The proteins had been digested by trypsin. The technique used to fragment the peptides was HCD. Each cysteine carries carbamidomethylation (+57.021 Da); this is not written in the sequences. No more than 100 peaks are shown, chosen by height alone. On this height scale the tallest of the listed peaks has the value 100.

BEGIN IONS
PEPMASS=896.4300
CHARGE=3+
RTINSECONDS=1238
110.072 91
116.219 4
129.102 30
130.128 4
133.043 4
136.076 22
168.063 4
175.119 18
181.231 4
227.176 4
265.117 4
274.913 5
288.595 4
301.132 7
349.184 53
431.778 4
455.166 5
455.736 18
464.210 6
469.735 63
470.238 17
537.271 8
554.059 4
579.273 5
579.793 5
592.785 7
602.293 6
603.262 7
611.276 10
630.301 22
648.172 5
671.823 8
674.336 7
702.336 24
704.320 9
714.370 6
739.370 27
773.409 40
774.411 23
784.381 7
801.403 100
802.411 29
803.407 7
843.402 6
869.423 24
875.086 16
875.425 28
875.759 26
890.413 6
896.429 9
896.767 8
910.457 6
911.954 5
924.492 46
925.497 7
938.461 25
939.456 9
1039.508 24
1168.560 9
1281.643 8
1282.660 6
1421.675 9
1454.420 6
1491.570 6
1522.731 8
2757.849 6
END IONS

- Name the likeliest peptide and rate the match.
  RGQTCVVHYTGM(ox)LEDGKKFDSSR (99%)

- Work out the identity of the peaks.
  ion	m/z
y1+	175.119
y3+	349.184
y4+	464.210
y5+	611.276
y6+	739.370
y8+	924.492
y9+	1039.508
y10+	1168.560
y11+	1281.643
b5+	603.262
b6+	702.336
b7+	801.403
b8+	938.461
b8++	469.735
b11++	630.301
b7-NH3+	784.381
b10-H2O++	592.785
a6+	674.336
a7+	773.409
precursor-H2O+++	890.413
precursor+++	896.429
internal-YT	265.117
internal-HY	301.132
Imm-H	110.072
Imm-C(cam)	133.043
Imm-Y	136.076
b8++ iso1	470.238
a7+ iso1	774.411
b7+ iso1	802.411
precursor+++ iso1	896.767
y8+ iso1	925.497
b8+ iso1	939.456

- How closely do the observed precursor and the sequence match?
  Since the calculated m/z is 896.4270, the error works out to +3.3 ppm.

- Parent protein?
  Peptidyl-prolyl cis-trans isomerase FKBP1A (FKBP1A, P62942), residues 19 to 41.